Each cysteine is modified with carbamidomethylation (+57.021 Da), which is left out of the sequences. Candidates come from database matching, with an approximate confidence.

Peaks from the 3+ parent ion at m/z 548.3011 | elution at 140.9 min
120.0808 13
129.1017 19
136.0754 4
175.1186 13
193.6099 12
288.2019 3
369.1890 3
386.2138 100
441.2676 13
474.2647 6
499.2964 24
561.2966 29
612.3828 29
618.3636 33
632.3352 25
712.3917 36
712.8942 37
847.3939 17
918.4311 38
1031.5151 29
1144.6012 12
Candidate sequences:
* VRPESYDALLIPGGR (90%)
Precursor mass error: -1.4 ppm
Intensity explained: 59%
Bond coverage: 6 of 14
From protein: ThiJ/PfpI family protein (PP_0893, Q88PF7)
Species: Pseudomonas putida
Neutral mass: 1641.881 Da
Order taken from the database: V1-D7, P12-G14
What each peak is:
| m/z | ion |
|---|---|
| 120.0808 | b2-NH3²⁺ |
| 136.0754 | Y immonium |
| 175.1186 | y1 |
| 193.6099 | y4²⁺ |
| 369.1890 | y4-NH3 |
| 386.2138 | y4 |
| 499.2964 | y5 |
| 612.3828 | y6 |
| 847.3939 | b7 |
| 918.4311 | b8 |
| 1031.5151 | b9 |
| 1144.6012 | b10 |

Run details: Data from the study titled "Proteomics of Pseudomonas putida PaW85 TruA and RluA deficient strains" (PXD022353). Origin (species): Pseudomonas putida KT2440. Experimental condition: strain: PaW85 (KT2440 isogenic); material: whole cells; genotype: truA deletion; medium: M9 glucose + casamino acids; time: mid-log phase. The digesting enzyme was trypsin. The mass spectrometer was LTQ Orbitrap XL.